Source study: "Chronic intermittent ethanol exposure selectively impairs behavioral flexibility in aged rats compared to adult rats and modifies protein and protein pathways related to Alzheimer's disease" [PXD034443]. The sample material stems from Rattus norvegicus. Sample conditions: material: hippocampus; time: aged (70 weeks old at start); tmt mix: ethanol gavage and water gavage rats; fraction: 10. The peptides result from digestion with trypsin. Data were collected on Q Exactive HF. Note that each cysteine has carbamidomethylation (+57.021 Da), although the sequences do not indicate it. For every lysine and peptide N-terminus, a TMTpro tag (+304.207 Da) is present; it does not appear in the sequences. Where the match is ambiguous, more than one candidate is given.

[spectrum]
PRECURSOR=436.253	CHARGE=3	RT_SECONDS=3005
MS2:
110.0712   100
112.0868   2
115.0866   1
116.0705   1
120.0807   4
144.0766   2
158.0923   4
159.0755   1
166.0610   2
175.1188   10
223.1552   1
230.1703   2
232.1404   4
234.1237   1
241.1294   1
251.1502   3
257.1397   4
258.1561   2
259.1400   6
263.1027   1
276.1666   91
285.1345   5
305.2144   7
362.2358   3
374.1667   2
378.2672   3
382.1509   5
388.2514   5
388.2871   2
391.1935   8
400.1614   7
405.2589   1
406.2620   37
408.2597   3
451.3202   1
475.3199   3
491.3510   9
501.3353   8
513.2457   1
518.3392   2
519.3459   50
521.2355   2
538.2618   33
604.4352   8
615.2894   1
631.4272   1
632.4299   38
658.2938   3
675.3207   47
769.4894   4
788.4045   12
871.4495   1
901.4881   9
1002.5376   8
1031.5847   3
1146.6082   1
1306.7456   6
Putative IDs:
#1 TLLHFDTR [0.99]
Modifications: only the fixed ones; Elemental formula: C53[13C]7H96N14[15N]2O16; Matched intensity: 91%; Precursor neutral mass: 1305.737 Da; Order taken from the database: none
Marked peaks:
immonium H	110.0712
immonium R-NH3	112.0868
immonium F	120.0807
y1-NH3	158.0923
y1	175.1188
LH-CO internal	223.1552
LH internal	251.1502
HF-CO internal	257.1397
y2-H2O	258.1561
y2-NH3	259.1400
FD internal	263.1027
y2	276.1666
HF internal	285.1345
intact tag	305.2144
y3-NH3	374.1667
a1	378.2672
y3	391.1935
HFD internal	400.1614
b1	406.2620
a2	491.3510
b2-H2O	501.3353
LHFD internal	513.2457
b2	519.3459
y4-NH3	521.2355
y4	538.2618
a3	604.4352
b3	632.4299
y5-NH3	658.2938
y5	675.3207
b4	769.4894
y6	788.4045
y7	901.4881
b6	1031.5847
precursor	1306.7456